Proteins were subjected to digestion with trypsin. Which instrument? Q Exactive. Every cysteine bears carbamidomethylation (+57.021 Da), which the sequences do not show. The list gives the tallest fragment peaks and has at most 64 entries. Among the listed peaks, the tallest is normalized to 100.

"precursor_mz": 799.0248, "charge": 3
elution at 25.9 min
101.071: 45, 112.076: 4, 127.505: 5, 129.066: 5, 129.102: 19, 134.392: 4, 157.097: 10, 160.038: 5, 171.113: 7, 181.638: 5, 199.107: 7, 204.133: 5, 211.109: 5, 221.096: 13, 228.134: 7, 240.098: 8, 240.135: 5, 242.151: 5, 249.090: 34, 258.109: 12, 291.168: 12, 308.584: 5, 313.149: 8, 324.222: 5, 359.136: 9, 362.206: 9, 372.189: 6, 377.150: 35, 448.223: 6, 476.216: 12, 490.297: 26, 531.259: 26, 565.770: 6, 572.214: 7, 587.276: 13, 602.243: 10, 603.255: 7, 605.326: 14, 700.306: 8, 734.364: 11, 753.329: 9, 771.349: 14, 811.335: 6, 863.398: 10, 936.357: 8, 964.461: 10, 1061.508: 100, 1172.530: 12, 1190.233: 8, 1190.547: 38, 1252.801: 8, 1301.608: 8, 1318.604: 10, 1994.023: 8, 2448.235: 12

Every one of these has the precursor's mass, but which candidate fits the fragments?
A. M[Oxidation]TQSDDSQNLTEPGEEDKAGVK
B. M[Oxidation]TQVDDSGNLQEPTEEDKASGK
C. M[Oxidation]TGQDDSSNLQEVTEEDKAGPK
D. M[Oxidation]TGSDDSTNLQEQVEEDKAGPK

B; M[Oxidation]TQVDDSGNLQEPTEEDKASGK.

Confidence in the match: 0.99
Matched peaks: y10 at 1061.508, imm. Q at 101.071, y11 at 1190.547, b3 at 377.150, b2 at 249.090, y10(2+) at 531.259, y5 at 490.297, y1-H2O at 129.102, y6 at 605.326, a2 at 221.096, y11-NH3(2+) at 587.276, y3 at 291.168, y11-H2O at 1172.530, b4 at 476.216, int(QE) at 258.109, y7 at 734.364, y9 at 964.461, y12 at 1318.604, y8 at 863.398, y4 at 362.206, b3-H2O at 359.136, y12-NH3 at 1301.608, b3-CH4SO at 313.149, int(QE-H2O) at 240.098, int(PT) at 199.107, int(PT-CO) at 171.113, int(QV) at 228.134, a4 at 448.223, int(SGNL) at 372.189, int(LQ) at 242.151, y2 at 204.133